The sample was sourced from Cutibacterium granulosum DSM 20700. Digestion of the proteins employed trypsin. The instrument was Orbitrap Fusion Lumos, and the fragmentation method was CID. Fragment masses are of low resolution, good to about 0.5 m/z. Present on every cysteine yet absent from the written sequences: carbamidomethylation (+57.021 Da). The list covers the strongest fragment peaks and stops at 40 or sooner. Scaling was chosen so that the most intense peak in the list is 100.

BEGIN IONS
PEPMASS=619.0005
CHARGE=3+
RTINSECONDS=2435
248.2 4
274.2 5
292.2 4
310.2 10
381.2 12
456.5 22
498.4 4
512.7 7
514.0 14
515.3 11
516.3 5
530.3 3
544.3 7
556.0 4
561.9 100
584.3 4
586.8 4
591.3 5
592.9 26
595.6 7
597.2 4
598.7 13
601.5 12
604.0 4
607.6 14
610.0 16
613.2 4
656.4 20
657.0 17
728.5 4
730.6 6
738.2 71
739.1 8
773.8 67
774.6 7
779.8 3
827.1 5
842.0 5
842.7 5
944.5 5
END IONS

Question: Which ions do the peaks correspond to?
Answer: 515.3: y4 | 456.5: y8(2+) | 514.0: y9(2+) | 656.4: y12(2+) | 738.2: y13(2+) | 773.8: y14(2+) | 842.0: y15(2+) | 561.9: y15(3+) | 310.2: b3 | 381.2: b4 | 544.3: b5 | 944.5: b9 | 498.4: y4-NH3 | 292.2: b3-H2O

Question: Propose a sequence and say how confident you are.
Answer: ATHAYGLDDIAIVPSRR
Reliability: almost certain, 99%

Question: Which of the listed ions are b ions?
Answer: b3, b4, b5 and b9.

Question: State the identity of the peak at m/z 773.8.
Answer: m/z 773.8 represents y14(2+), namely the last 14 residues (AYGLDDIAIVPSRR), charge 2+.

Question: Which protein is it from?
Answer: Inosine 5-monophosphate dehydrogenase (H641_06233, U1F9W0), residues 10 to 26 (other genes whose proteins hold it: 1).

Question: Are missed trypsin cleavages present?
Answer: Cleavage was missed after R16, for a total of 1.